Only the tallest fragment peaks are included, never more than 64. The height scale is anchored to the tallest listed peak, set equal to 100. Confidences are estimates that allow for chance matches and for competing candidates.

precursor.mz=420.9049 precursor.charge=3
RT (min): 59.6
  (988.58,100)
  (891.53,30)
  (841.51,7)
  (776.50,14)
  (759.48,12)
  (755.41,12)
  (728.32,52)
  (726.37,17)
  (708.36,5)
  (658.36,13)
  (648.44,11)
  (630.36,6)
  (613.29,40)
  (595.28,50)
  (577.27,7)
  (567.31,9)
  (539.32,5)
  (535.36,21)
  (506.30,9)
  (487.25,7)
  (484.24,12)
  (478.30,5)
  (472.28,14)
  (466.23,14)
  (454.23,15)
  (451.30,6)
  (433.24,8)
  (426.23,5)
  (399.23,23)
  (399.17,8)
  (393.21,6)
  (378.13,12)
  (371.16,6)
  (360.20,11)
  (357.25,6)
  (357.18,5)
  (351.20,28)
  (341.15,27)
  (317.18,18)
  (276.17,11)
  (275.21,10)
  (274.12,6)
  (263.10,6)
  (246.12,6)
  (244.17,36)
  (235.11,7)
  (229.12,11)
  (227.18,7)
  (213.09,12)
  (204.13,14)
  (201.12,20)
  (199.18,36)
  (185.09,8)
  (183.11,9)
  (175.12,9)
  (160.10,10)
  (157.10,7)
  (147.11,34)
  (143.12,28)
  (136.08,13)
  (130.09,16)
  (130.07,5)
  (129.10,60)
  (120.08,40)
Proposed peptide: TKYLPWDLPK
Match confidence: secure
Also possible: none
Molecular formula: C62H93N13O15
Precursor mass error: +1.2 ppm
Cleavages seen: 7 of 9
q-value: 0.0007
Observed mass: 1259.693 Da
Interpreted peaks: 147.11: y(1), 244.17: y(2), 357.25: y(3), 472.28: y(4), 658.36: y(5), 755.41: y(6), 393.21: b(3), 506.30: b(4), 129.10: y(1)-H2O, 130.09: y(1)-NH3, 426.23: y(7)-NH3++, 478.30: a(4), 136.08: immonium Y

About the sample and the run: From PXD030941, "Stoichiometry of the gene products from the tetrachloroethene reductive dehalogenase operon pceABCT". enzyme=trypsin. Instrument used: Orbitrap Exploris 480.